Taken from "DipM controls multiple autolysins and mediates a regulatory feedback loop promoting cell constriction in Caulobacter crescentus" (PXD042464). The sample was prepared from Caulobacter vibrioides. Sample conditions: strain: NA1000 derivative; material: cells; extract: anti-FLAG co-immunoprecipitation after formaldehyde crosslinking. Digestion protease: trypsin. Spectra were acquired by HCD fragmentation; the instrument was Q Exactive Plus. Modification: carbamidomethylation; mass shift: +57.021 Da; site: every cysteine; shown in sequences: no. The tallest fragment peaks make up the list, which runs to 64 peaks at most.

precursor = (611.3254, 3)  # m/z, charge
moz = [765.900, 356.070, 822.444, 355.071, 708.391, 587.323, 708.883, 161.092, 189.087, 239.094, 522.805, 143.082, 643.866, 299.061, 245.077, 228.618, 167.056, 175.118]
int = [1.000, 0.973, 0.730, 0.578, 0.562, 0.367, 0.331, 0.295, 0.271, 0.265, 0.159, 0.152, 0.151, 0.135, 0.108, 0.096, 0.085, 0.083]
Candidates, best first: {"STLDELEVMLAEIGRR": "good"}
Modified residues: none; Elemental formula: C77H134N22O27S; Calculated monoisotopic mass: 1830.9509 Da; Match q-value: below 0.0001; Protein: Polar localization protein TipN (tipN, A0A0H3C899); Residues: 585-600
Annotation: y1 = 175.118, y9^2 = 522.805, y10^2 = 587.323, y11^2 = 643.866, y12^2 = 708.391, y13^2 = 765.900, y14^2 = 822.444, b2 = 189.087, a2 = 161.092, internal DE = 245.077